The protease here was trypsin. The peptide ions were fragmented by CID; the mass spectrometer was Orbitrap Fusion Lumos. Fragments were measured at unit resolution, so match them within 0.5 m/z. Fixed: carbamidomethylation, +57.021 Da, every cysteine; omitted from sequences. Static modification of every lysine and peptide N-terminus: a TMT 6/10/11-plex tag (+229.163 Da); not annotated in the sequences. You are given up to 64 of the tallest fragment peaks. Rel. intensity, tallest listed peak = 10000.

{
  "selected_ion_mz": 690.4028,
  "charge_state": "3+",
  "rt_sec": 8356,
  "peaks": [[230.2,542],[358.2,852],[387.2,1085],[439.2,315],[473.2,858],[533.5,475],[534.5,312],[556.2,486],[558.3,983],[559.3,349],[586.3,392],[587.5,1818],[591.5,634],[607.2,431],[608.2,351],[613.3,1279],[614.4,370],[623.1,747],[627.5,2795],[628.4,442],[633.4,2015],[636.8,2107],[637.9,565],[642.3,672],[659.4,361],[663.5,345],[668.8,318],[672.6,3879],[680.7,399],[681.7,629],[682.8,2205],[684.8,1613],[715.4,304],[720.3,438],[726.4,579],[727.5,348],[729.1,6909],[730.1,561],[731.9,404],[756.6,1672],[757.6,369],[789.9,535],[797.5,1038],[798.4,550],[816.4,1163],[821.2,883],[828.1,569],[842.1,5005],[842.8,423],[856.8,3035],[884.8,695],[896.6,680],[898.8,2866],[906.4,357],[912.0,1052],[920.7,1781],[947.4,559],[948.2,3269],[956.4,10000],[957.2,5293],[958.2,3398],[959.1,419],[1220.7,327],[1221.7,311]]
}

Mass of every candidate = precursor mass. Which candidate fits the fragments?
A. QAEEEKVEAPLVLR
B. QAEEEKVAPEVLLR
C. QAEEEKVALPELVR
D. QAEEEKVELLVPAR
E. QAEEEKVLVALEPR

Option C. In terms of matched b and y ions, the counts are 15 for A, 14 for B, 19 for C, 14 for D and 13 for E.

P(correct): 0.99
Peak annotations: 729.1 is b9++, 842.1 is b11++, 672.6 is b8++, 948.2 is b13++, 856.8 is y13++, 898.8 is b12++, 627.5 is y9++, 636.8 is b7++, 587.5 is b6++, 756.6 is y11++, 613.3 is y5, 816.4 is b5, 387.2 is y3, 797.5 is y7, 558.3 is b3, 821.2 is y12++, 358.2 is b1, 896.6 is y8, 726.4 is y6, 614.4 is y5 M+1, 659.4 is a4, 559.3 is b3 M+1, 727.5 is y6 M+1